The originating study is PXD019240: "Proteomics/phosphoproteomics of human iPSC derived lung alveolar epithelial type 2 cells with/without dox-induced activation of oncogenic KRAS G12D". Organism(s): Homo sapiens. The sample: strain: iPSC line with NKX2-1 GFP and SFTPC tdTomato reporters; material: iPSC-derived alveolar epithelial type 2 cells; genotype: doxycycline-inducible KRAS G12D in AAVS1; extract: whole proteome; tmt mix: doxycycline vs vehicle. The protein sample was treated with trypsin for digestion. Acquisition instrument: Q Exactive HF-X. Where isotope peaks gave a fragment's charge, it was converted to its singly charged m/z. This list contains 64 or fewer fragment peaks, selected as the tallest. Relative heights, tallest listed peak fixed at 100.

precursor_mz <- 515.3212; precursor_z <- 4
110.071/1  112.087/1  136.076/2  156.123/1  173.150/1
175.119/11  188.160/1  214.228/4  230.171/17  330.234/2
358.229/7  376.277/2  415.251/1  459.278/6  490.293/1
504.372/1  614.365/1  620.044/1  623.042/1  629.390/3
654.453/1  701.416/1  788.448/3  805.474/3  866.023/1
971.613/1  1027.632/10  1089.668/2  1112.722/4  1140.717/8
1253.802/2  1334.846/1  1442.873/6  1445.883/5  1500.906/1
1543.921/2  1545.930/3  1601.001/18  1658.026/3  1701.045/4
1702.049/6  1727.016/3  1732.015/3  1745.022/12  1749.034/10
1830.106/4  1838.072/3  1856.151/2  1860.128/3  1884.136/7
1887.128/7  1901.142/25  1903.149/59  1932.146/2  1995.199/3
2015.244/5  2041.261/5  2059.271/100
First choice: [TMT6plex]-QTPGK[TMT6plex]GLISGK[TMT6plex]ER
Certainty: 0.99
PTMs: a TMT 6/10/11-plex tag on the N-terminus, a TMT 6/10/11-plex tag on K5 and a TMT 6/10/11-plex tag on K11; Chemical formula: C82[13C]12H163N22[15N]3O25; Precursor error: -0.4 ppm; Explained intensity: 21%; Bond coverage: 6 of 12; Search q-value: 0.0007; Protein: Nucleolar protein 14 (NOP14, P78316); Location: 401-413; Neutral mass: 2057.256 Da; Order taken from the database: P3-G6, S9-E12
Ions assigned: 112.087: immonium R-NH3 | 175.119: y1 | 230.171: cleaved tag | 330.234: a1 | 358.229: b1 | 459.278: b2 | 701.416: y4-NH3 | 788.448: y5-NH3 | 805.474: y5 | 1027.632: b6 | 1112.722: a7 | 1140.717: b7 | 1253.802: b8 | 1701.045: y12 | 1702.049: y12 isotope